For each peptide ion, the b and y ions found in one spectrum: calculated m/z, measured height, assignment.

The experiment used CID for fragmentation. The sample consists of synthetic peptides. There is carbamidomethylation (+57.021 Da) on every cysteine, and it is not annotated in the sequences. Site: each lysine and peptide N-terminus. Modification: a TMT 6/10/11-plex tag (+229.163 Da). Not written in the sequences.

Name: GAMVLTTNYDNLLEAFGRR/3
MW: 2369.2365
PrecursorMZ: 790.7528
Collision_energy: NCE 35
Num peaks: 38
268.159 1 y4²⁺
287.192 3 b1
303.677 19 y5²⁺
331.220 1 y2
358.229 11 b2
368.198 2 y6²⁺
388.242 3 y3
424.741 5 y7²⁺
481.283 6 y8²⁺
489.269 29 b3
535.310 3 y4
538.304 100 y9²⁺
588.338 50 b4
595.817 6 y10²⁺
606.347 11 y5
677.349 8 y11²⁺
701.422 54 b5
734.371 9 y12²⁺
735.390 8 y6
802.469 20 b6
835.418 10 y14²⁺
848.474 6 y7
891.960 17 y15²⁺
903.517 9 b7
941.495 11 y16²⁺
961.558 2 y8
1007.015 13 y17²⁺
1017.560 16 b8
1042.533 8 y18²⁺
1075.601 11 y9
1098.570 45 b18²⁺
1180.623 5 b9
1190.628 1 y10
1295.650 43 b10
1409.693 5 b11
1522.777 2 b12
1635.861 2 b13
1764.904 5 b14

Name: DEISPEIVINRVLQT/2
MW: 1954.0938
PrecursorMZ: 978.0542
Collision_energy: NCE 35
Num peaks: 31
345.197 16 b1
422.256 1 y7²⁺
471.790 4 y8²⁺
474.240 30 b2
587.324 21 b3
641.380 1 y11²⁺
674.356 26 b4
684.896 24 y12²⁺
730.421 7 y6
741.438 9 y13²⁺
748.420 6 b11²⁺
771.409 4 b5
797.954 11 b12²⁺
805.959 4 y14²⁺
843.505 100 y7
854.496 6 b13²⁺
900.451 27 b6
918.525 6 b14²⁺
942.573 19 y8
1013.535 10 b7
1055.657 10 y9
1112.604 10 b8
1184.700 1 y10
1225.688 4 b9
1281.753 24 y11
1339.731 1 b10
1368.785 17 y12
1481.869 9 y13
1495.832 1 b11
1594.900 4 b12
1610.911 6 y14

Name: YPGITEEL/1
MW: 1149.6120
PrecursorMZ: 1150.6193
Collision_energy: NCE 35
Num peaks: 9
393.234 21 b1
490.286 2 b2
491.235 1 y4
547.308 10 b3
660.392 23 b4
758.393 100 y7
761.440 13 b5
890.482 29 b6
1019.525 50 b7

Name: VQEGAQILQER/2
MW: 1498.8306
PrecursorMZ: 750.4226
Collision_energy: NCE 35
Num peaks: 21
304.162 4 y2
329.239 47 b1
429.246 5 y7²⁺
432.220 11 y3
457.297 38 b2
522.278 1 y9²⁺
545.304 21 y4
586.340 72 b3
643.361 24 b4
658.388 17 y5
714.398 28 b5
786.447 12 y6
842.457 74 b6
857.484 13 y7
914.505 100 y8
955.541 67 b7
1043.548 42 y9
1068.625 47 b8
1171.607 93 y10
1196.684 20 b9
1325.726 44 b10

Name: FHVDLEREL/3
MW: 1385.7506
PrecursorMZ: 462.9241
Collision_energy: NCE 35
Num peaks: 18
257.652 24 b2²⁺
307.187 13 b3²⁺
330.190 3 y5²⁺
364.700 71 b4²⁺
377.239 10 b1
417.246 8 y3
421.242 6 b5²⁺
437.237 8 y7²⁺
485.763 3 b6²⁺
514.298 100 b2
546.288 22 y4
563.814 2 b7²⁺
613.366 3 b3
628.335 5 b8²⁺
659.372 43 y5
728.393 3 b4
774.399 65 y6
873.468 6 y7

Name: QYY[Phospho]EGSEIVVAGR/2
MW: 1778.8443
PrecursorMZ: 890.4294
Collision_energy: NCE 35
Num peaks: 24
303.178 27 y3
358.229 73 b1
402.246 50 y4
444.251 2 y9²⁺
501.314 52 y5
521.292 33 b2
614.398 100 y6
630.287 3 y11²⁺
711.819 2 y12²⁺
743.441 25 y7
764.322 40 b3
830.473 35 y8
893.364 7 b4
950.386 32 b5
1016.537 36 y10
1037.418 4 b6
1166.460 84 b7
1259.567 40 y11
1279.545 61 b8
1378.613 68 b9
1422.630 87 y12
1477.681 56 b10
1548.719 20 b11
1605.740 20 b12

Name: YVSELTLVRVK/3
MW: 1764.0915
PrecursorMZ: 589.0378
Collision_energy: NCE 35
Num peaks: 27
188.642 1 y1²⁺
316.226 1 y3²⁺
365.760 6 y4²⁺
376.276 39 y1
393.234 15 b1
422.303 5 y5²⁺
472.826 3 y6²⁺
475.344 39 y2
492.302 10 b2
529.368 100 y7²⁺
579.334 11 b3
593.890 1 y8²⁺
631.445 6 y3
637.406 20 y9²⁺
645.885 38 b9²⁺
686.940 56 y10²⁺
695.419 12 b10²⁺
708.377 39 b4
730.514 3 y4
821.461 12 b5
843.598 2 y5
922.508 13 b6
944.645 3 y6
1035.592 5 b7
1057.729 2 y7
1134.661 3 b8
1273.804 3 y9

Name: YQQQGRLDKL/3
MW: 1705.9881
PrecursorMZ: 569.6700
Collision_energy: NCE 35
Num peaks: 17
393.234 12 b1
437.290 2 y5²⁺
465.800 4 y6²⁺
489.360 66 y2
495.770 21 b6²⁺
521.292 16 b2
529.830 1 y7²⁺
552.312 9 b7²⁺
593.859 4 y8²⁺
604.387 19 y3
609.825 98 b8²⁺
649.351 22 b3
657.888 15 y9²⁺
717.471 24 y4
777.409 100 b4
834.431 5 b5
1218.643 1 b8

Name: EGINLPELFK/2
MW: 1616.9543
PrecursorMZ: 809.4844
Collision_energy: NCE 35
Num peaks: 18
359.213 10 b1
376.276 15 y1
416.234 12 b2
523.344 17 y2
529.318 16 b3
636.428 21 y3
643.361 55 b4
756.445 59 b5
765.471 4 y4
853.498 2 b6
862.524 100 y5
975.608 16 y6
982.541 16 b7
1089.651 24 y7
1095.625 11 b8
1202.735 3 y8
1242.693 10 b9
1259.756 13 y9

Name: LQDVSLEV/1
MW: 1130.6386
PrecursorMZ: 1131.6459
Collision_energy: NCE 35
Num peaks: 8
343.254 3 b1
471.313 9 b2
586.340 65 b3
685.408 35 b4
772.440 40 b5
789.399 1 y7
885.524 43 b6
1014.567 100 b7